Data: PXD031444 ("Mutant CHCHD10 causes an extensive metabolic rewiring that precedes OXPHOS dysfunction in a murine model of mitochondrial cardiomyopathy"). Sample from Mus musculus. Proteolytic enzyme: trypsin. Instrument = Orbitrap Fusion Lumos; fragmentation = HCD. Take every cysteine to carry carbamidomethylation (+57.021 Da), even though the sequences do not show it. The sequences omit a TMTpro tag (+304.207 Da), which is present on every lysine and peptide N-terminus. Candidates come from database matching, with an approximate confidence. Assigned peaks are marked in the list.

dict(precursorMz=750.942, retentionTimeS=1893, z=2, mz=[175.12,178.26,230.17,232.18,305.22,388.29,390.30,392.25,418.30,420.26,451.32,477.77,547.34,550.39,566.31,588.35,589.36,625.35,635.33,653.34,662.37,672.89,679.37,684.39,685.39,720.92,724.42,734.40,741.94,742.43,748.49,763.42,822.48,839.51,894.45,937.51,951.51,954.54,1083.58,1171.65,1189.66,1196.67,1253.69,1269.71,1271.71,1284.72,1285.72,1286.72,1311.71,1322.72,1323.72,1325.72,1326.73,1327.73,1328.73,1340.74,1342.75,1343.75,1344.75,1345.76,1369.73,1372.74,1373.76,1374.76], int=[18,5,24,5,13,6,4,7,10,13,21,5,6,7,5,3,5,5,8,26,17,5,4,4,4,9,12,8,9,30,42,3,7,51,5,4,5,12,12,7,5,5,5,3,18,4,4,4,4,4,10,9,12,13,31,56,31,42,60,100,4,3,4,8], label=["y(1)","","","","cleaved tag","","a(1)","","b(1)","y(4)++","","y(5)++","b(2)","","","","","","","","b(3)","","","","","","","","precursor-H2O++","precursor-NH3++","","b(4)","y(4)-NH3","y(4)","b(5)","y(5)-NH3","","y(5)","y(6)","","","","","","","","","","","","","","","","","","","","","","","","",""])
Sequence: LEDTMKR (confidence 99%)
PTMs: only the fixed ones
Chemical formula: C52[13C]14H115N13[15N]4O19S
Calculated monoisotopic mass: 1499.8627 Da
Intensity explained: 25%
Bond coverage: 6 of 6
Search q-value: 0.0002
From protein: Carnitine O-palmitoyltransferase 2, mitochondrial (Cpt2, P52825)
Position in protein: 57-63
Measured neutral mass: 1499.869 Da
Order not fixed by the main ion series: none